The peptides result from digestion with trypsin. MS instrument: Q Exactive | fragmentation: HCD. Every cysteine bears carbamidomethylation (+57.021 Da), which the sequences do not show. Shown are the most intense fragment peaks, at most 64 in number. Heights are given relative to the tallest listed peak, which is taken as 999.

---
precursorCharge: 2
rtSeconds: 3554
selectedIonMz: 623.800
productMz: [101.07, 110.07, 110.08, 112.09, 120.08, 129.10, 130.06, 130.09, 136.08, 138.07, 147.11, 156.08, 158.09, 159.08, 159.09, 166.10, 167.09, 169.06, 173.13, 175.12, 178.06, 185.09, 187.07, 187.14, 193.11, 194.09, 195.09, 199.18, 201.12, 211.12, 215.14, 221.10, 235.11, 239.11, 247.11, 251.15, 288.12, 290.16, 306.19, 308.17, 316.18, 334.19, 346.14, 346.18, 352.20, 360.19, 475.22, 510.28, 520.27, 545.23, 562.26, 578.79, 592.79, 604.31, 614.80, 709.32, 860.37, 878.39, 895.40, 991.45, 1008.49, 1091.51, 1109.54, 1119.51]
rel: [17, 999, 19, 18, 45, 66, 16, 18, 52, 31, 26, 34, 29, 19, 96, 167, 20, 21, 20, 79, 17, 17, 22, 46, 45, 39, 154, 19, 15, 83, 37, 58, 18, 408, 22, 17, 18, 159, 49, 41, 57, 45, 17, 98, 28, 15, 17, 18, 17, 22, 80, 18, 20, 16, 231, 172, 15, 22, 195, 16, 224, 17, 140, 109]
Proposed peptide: HTLWFSEGNR
Chance of being right: 0.99
PTMs: none; Calculated monoisotopic mass: 1245.5891 Da; Explained intensity: 69%; Precursor neutral mass: 1245.585 Da; Stretches of unproven order: G8-N9
Assigned peaks:
110.07 → imm. H
112.09 → imm. R-NH3
120.08 → imm. F
158.09 → y1-NH3
159.08 → int. EG-CO
159.09 → imm. W
169.06 → int. EG-H2O
175.12 → y1
187.07 → int. EG
187.14 → int. TL-CO
211.12 → a2
215.14 → int. TL
221.10 → b2-H2O
235.11 → int. FS
239.11 → b2
334.19 → b3-H2O
346.18 → y3
352.20 → b3
475.22 → y4
520.27 → b4-H2O
545.23 → y5-NH3
562.26 → y5
614.80 → precursor-H2O++
709.32 → y6
895.40 → y7
1008.49 → y8
1109.54 → y9